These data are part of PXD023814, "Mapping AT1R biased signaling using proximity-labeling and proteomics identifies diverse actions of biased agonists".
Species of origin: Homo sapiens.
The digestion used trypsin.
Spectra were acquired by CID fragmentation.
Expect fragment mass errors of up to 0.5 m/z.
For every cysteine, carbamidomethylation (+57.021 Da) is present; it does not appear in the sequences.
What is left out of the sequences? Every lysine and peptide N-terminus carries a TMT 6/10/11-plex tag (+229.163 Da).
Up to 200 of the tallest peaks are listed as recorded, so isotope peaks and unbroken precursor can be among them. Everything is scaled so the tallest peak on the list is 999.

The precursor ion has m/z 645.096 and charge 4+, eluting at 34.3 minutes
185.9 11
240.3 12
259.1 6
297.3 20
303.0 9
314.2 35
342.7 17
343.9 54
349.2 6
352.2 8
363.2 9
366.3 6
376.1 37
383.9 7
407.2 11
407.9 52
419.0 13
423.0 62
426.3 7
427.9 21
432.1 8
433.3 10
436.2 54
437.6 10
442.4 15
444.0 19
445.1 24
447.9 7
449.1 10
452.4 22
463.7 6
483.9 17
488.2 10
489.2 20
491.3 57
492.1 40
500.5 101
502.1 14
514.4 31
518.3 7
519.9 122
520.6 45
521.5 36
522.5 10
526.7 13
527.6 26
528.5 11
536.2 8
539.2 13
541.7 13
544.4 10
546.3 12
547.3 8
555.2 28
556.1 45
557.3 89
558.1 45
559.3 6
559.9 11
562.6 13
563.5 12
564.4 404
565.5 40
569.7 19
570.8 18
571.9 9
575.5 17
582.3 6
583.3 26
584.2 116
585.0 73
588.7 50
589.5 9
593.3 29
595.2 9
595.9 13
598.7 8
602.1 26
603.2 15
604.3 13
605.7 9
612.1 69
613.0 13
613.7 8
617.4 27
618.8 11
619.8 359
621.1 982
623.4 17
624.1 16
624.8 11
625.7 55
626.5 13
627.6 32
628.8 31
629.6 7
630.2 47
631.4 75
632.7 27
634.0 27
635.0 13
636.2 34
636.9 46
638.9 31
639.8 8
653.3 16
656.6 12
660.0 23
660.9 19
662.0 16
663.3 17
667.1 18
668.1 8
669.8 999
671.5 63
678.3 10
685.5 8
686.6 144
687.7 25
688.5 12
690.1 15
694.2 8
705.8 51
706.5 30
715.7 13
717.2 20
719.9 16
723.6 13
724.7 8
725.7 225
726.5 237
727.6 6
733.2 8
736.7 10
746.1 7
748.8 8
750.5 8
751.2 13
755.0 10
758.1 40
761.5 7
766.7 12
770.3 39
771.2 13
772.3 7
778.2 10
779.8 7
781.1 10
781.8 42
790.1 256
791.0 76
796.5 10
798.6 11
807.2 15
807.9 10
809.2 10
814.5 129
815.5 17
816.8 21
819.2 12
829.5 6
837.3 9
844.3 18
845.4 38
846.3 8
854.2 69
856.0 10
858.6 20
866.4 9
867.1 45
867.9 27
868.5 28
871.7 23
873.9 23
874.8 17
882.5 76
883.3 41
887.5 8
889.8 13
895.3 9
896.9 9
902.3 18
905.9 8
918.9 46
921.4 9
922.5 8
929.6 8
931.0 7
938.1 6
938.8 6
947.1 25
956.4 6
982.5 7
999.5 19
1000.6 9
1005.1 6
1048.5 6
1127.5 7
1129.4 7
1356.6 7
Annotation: 669.8 y14++; 621.1 b9++; 564.4 b8++; 619.8 y13++; 790.1 y16++ or b13-H2O++; 725.7 y15++; 686.6 b4; 814.5 b5; 519.9 y11++; 584.2 y12++; 500.5 b7++; 557.3 b3; 882.5 y18++; 854.2 y17++; 514.4 y5-H2O; 687.7 b4 13C; 815.5 b5 13C
Ranked matches:
1. LTLEQGQQLVAEGHPGASQASAR [0.99]
Bonds covered: 10 of 22
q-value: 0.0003
Protein match: Spectrin beta chain, non-erythrocytic 2 (SPTBN2, O15020)
Order taken from the database: L1-L3, G13-R23